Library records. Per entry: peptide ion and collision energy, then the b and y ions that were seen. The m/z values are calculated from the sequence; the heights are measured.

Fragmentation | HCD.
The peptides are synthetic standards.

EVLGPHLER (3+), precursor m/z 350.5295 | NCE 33
1) 175.119 <100> "y1"
2) 277.656 <94> "y4++"
3) 304.162 <27> "y2"
4) 326.182 <57> "y5++"
5) 354.693 <69> "y6++"
6) 411.235 <15> "y7++"
7) 417.246 <83> "y3"
8) 554.305 <96> "y4"
9) 651.357 <16> "y5"
10) 708.379 <29> "y6"

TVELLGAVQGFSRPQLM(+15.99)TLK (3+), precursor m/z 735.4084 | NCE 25
1) 147.113 <2> "y1"
2) 201.123 <27> "b2"
3) 260.197 <1> "y2"
4) 330.166 <22> "b3"
5) 443.250 <22> "b4"
6) 501.792 <1> "y8++"
7) 508.280 <1> "y4"
8) 556.334 <8> "b5"
9) 613.356 <2> "b6"
10) 618.842 <1> "y10++"
11) 647.353 <6> "y11++"
12) 679.875 <1> "b13++"
13) 684.393 <2> "b7"
14) 711.382 <9> "y12++"
15) 760.916 <14> "y13++"
16) 783.461 <1> "b8"
17) 796.435 <14> "y14++"
18) 824.946 <100> "y15++"
19) 846.475 <1> "y7"
20) 881.488 <42> "y16++"
21) 938.030 <18> "y17++"
22) 1002.551 <46> "y18++"
23) 1202.642 <1> "b12"
24) 1293.698 <1> "y11"

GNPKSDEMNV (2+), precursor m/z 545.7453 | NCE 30
1) 118.086 <60> "y1"
2) 172.072 <81> "b2"
3) 232.129 <72> "y2"
4) 460.213 <19> "y8++"
5) 728.321 <100> "b7"
6) 859.361 <79> "b8"
7) 919.419 <59> "y8"
8) 973.404 <43> "b9"

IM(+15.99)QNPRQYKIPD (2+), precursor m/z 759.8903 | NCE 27
1) 231.098 <73> "y2"
2) 261.127 <5> "b2"
3) 344.182 <10> "y3"
4) 389.185 <2> "b3"
5) 503.228 <3> "b4"
6) 524.256 <5> "b8++"
7) 588.303 <35> "b9++"
8) 629.831 <2> "y10++"
9) 644.845 <100> "b10++"
10) 693.372 <4> "b11++"
11) 703.348 <2> "y11++"
12) 1016.552 <3> "y8"
13) 1047.504 <5> "b8"
14) 1175.599 <8> "b9"
15) 1288.683 <29> "b10"